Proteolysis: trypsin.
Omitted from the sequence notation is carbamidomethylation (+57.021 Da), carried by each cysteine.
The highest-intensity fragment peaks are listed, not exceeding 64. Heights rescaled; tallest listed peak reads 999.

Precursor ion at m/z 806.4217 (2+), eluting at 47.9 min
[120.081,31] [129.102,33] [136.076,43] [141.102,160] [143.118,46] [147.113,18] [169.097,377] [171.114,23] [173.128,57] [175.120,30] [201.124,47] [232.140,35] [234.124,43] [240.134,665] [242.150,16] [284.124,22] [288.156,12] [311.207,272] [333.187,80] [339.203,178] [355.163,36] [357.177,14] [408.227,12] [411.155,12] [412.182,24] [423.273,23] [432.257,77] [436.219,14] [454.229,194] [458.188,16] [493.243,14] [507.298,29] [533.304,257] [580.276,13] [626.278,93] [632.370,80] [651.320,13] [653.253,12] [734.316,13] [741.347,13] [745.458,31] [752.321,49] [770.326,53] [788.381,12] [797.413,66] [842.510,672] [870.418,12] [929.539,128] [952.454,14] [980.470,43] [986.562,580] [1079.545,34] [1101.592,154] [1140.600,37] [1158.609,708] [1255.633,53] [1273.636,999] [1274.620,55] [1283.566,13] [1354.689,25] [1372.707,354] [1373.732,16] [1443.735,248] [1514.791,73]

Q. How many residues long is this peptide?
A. 17 residues in total.

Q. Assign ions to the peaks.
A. 175.120 [y1 +R], 232.140 [y2 +G], 333.187 [y3 +T], 432.257 [y4 +V], 533.304 [y5 +T], 632.370 [y6 +V], 745.458 [y7 +L], 842.510 [y8 +P], 929.539 [y9 +S], 986.562 [y10 +G], 1101.592 [y11 +D], 1158.609 [y12 +G], 1273.636 [y13 +D], 1372.707 [y14 +V], 1443.735 [y15 +A], 1514.791 [y16 +A], 169.097 [b2 +PA], 240.134 [b3 +A], 339.203 [b4 +V], 454.229 [b5 +D], 626.278 [b7 +GD], 770.326 [b9 +GS], 980.470 [b11 +PL], 1079.545 [b12 +V], 1140.600 [y12-H2O], 1255.633 [y13-H2O], 1354.689 [y14-H2O], 436.219 [b5-H2O], 493.243 [b6-H2O], 752.321 [b9-H2O], 141.102 [a2], 311.207 [a4], 797.413 [precursor-H2O^2], 143.118 [int AV-CO], 171.114 [int AV], 173.128 [int VT-CO], 201.124 [int VT], 242.150 [int AAV], 357.177 [int AAVD]

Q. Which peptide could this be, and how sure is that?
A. PAAVDGDGSPLVTVTGR, 99%

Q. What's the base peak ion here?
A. m/z 1273.636 is due to y13, that is, the last 13 residues (DGDGSPLVTVTGR), charge 1+.

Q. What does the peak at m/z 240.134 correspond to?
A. The ion b3 accounts for m/z 240.134: the first 3 residues (PAA), charge 1+.

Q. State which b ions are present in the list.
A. b2, b3, b4, b5, b7, b9, b11 and b12.

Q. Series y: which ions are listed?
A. y1, y2, y3, y4, y5, y6, y7, y8, y9, y10, y11, y12, y13, y14, y15 and y16.